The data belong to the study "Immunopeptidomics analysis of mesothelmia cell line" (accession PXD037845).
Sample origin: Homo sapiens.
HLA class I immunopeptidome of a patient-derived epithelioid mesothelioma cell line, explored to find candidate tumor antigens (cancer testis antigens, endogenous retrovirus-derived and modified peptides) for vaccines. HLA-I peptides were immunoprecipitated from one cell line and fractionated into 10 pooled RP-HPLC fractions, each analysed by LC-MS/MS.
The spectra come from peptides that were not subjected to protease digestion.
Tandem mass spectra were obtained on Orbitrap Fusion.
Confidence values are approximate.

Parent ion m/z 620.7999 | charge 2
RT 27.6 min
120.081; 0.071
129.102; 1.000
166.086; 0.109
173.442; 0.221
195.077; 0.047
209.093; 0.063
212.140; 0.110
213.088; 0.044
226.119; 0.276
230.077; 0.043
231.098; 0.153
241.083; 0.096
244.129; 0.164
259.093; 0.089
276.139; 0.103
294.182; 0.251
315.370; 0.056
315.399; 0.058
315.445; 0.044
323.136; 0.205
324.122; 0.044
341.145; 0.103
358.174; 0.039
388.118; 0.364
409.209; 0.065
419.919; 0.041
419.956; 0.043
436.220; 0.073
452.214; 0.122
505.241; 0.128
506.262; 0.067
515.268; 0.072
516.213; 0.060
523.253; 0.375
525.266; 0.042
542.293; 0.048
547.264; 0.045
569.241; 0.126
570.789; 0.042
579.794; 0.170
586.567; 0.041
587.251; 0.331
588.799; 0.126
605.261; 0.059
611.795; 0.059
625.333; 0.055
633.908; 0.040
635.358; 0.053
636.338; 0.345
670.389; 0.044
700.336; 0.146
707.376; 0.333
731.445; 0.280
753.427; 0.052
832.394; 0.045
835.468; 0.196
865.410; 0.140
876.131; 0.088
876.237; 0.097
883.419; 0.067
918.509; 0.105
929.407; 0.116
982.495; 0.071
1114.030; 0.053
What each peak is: y1+ 166.086 | y2+ 294.182 | y3+ 409.209 | y4+ 523.253 | y5+ 636.338 | y6+ 707.376 | y7+ 835.468 | y8+ 982.495 | b2+ 259.093 | b5+ 605.261 | b7+ 832.394 | y4-H2O+ 505.241 | y8-CH4SO+ 918.509 | b2-H2O+ 241.083 | b3-H2O+ 388.118 | b4-H2O+ 516.213 | b5-H2O+ 587.251 | b6-H2O+ 700.336 | b8-CH4SO+ 883.419 | b8-H2O+ 929.407 | a2+ 231.098 | p-CH4SO++ 588.799 | p-H2O++ 611.795 | int ND 230.077 | int DK 244.129 | int M[Oxidation]K 276.139 | int NDK 358.174 | F immonium 120.081
Putative peptide: EEM[Oxidation]KALNDKF
ID confidence: 0.99
Other possibilities: none
Molecular formula: C53H85N13O19S | Monoisotopic mass: 1239.5805 Da | Precursor error: +3.8 ppm | Share of listed intensity explained: 50% | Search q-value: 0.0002 | Protein match: Keratin, type II cytoskeletal 80 (KRT80, Q6KB66) | Residues: 85-94 | Organism: Homo sapiens | Observed mass: 1239.585 Da | Stretches of unproven order: none